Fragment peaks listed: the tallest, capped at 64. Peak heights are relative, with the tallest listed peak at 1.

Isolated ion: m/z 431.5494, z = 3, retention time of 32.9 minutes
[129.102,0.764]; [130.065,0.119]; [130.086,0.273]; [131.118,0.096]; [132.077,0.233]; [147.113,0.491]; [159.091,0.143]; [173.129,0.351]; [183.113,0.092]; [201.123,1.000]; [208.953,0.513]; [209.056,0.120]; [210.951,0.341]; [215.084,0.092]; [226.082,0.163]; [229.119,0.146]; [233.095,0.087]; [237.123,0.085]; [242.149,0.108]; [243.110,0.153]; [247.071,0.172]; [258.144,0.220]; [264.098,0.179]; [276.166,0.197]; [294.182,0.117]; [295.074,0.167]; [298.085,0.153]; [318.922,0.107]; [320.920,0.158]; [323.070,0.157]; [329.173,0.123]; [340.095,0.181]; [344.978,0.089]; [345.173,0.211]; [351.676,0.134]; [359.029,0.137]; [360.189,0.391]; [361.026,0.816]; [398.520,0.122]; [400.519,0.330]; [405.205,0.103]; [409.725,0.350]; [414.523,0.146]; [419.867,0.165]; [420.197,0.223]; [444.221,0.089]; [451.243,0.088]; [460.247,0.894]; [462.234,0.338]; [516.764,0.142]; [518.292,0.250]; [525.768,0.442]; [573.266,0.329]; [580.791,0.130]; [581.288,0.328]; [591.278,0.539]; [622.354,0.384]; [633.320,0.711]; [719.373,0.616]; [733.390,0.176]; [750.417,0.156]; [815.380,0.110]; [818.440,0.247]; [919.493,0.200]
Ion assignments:
mz,ion
147.113,y1 +K
462.234,y3 +WE
591.278,y4 +E
719.373,y5 +K
360.189,y5++
818.440,y6 +V
409.725,y6++
919.493,y7 +T
460.247,y7++
525.768,y8++ +M
243.110,b2 +NQ
129.102,y1-H2O
130.086,y1-NH3
258.144,y2-H2O
444.221,y3-H2O
573.266,y4-H2O
351.676,y5-NH3++
451.243,y7-H2O++
516.764,y8-H2O++
580.791,y9-H2O++
581.288,y9-NH3++
226.082,b2-NH3
173.129,internal TV-CO
183.113,internal TV-H2O
201.123,internal TV
215.084,internal MT-H2O
233.095,internal MT
159.091,imm(W)
Match: NQMTVKEWEK, 0.99
PTMs: none | Chemical formula: C56H89N15O18S | Monoisotopic mass: 1291.6231 Da | Precursor mass error: +2.5 ppm | Matched intensity: 54% | Bonds covered: 7 of 9 | Source protein: DNA replication licensing factor MCM6 (MCM6, Q14566) | Location: 327-336 | Taxon: Homo sapiens | Neutral mass: 1291.626 Da

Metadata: The sample under study is from Homo sapiens. The proteins had been digested by trypsin. Precursors were fragmented using HCD.